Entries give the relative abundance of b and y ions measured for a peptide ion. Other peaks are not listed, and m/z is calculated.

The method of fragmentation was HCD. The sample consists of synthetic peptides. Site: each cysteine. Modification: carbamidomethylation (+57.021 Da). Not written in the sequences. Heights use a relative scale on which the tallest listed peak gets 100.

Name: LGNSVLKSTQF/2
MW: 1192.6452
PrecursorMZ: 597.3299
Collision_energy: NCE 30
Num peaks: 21
166.0863 43 y1
171.1128 25 b2
285.1557 30 b3
294.1448 10 y2
372.1878 21 b4
395.1925 3 y3
450.7611 5 b9(2+)
471.2562 15 b5
482.2245 7 y4
514.7904 5 b10(2+)
584.3402 7 b6
610.3195 43 y5
712.4352 4 b7
723.4036 100 y6
799.4672 7 b8
822.4720 35 y7
900.5149 16 b9
909.5040 32 y8
1023.5469 11 y9
1028.5735 16 b10
1080.5684 29 y10

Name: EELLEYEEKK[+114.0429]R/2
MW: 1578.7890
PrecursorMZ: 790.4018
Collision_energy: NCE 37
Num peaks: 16
175.1190 24 y1
259.0925 100 b2
372.1765 30 b3
417.2568 13 y2
483.7538 9 y6(2+)
485.2606 2 b4
545.3518 24 y3
548.2751 7 y7(2+)
604.8171 7 y8(2+)
661.3591 2 y9(2+)
674.3944 32 y4
803.4370 40 y5
966.5003 88 y6
1095.5430 91 y7
1208.6270 53 y8
1321.7111 14 y9

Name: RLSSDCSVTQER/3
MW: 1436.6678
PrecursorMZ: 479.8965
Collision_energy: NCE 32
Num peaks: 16
175.1190 12 y1
267.1375 4 y4(2+)
270.1924 5 b2
280.1454 3 b5(2+)
304.1616 7 y2
357.2245 6 b3
432.2201 17 y3
444.2565 8 b4
503.7347 2 b9(2+)
533.2678 100 y4
559.2834 43 b5
632.3362 25 y5
719.3682 20 y6
806.3461 22 b7
879.3989 2 y7
905.4146 2 b8

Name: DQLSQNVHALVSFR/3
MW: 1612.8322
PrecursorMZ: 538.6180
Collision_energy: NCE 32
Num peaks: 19
175.1190 7 y1
244.0928 100 b2
322.1874 4 y2
357.1768 7 b3
409.2194 18 y3
415.2376 23 y7(2+)
444.2089 3 b4
464.7718 6 y8(2+)
508.2878 16 y4
521.7933 19 y9(2+)
585.8226 11 y10(2+)
603.3173 4 b11(2+)
621.3719 21 y5
629.3386 88 y11(2+)
685.8806 56 y12(2+)
692.4090 35 y6
829.4679 42 y7
928.5363 7 y8
1042.5792 8 y9

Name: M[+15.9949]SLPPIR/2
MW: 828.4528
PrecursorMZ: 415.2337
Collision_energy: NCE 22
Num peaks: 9
175.1190 3 y1
235.0747 29 b2
241.6579 13 y4(2+)
298.2000 1 y5(2+)
348.1588 31 b3
385.2558 8 y3
482.3085 100 y4
595.3926 15 y5
682.4246 9 y6

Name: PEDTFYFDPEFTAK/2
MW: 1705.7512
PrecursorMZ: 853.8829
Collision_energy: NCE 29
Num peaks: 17
147.1128 11 y1
218.1499 9 y2
227.1026 45 b2
319.1976 6 y3
342.1296 54 b3
443.1772 26 b4
466.2660 11 y4
590.2457 23 b5
692.3614 100 y6
753.3090 10 b6
807.3883 20 y7
900.3774 7 b7
954.4567 48 y8
1015.4044 20 b8
1117.5200 58 y9
1264.5885 31 y10
1480.6631 11 y12

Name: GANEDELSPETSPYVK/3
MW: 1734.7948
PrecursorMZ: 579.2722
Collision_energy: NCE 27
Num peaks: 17
129.0659 14 b2
147.1128 7 y1
243.1088 6 b3
372.1514 5 b4
460.7398 100 y8(2+)
487.1783 6 b5
504.2558 13 y9(2+)
616.2209 12 b6
682.8326 3 y12(2+)
694.3770 14 y6
729.3050 12 b7
804.3754 5 y14(2+)
816.3370 8 b8
823.4196 12 y7
920.4724 43 y8
1007.5044 12 y9
1120.5885 3 y10